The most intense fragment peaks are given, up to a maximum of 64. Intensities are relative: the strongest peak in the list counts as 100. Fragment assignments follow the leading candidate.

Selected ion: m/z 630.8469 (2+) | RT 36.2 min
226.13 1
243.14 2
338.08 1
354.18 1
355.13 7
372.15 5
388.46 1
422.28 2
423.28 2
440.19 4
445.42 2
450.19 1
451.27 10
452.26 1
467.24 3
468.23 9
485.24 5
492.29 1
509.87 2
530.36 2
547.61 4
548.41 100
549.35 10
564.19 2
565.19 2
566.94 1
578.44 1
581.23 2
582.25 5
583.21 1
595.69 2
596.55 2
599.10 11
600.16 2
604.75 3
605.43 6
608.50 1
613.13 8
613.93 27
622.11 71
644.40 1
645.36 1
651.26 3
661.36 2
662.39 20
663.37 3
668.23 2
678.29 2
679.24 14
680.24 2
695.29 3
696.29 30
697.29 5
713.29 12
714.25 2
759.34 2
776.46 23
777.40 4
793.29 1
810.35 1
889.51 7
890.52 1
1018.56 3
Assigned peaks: 451.27: y1 +K(+304.21), 548.41: y2 +P, 662.39: y3 +N, 776.46: y4 +N, 889.51: y5 +I, 1018.56: y6 +E, 372.15: b3 +QNE, 485.24: b4 +I, 599.10: b5 +N, 713.29: b6 +N, 355.13: b3-17, 467.24: b4-18, 468.23: b4-17, 581.23: b5-18, 582.25: b5-17, 695.29: b6-18, 696.29: b6-17, 622.11: p-18(2+), 452.26: y1 iso1, 549.35: y2 iso1, 583.21: b5-17 iso1, 600.16: b5 iso1, 663.37: y3 iso1, 697.29: b6-17 iso1, 714.25: b6 iso1, 777.40: y4 iso1, 890.52: y5 iso1
Match: QNEINNPK(+304.21) (0.99)
Modified residues: a TMTpro tag on K8; Calculated mass: 1259.6795 Da; Matched intensity: 76%; Taxon: Homo sapiens; Measured neutral mass: 1259.679 Da

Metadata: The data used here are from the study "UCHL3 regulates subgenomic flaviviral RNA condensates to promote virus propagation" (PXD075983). The sample was taken from Homo sapiens. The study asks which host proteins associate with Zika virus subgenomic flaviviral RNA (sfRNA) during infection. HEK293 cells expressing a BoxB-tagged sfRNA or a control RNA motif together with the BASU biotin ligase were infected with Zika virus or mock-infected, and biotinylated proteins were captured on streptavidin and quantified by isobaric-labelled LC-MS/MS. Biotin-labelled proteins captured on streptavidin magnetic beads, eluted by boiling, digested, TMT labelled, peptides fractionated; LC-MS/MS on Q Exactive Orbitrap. Conditions of this sample: strain: HEK293; material: streptavidin pulldown of cell lysate; extract: biotinylated proteins (BASU proximity labelling, streptavidin enrichment); mixed conditions: ZIKV sfRNA-BoxB or control RNA motif, Zika virus or mock infection. Enzyme used for proteolysis: trypsin. Instrument: Q Exactive HF, CID. Fragment m/z values are accurate only to about 0.5.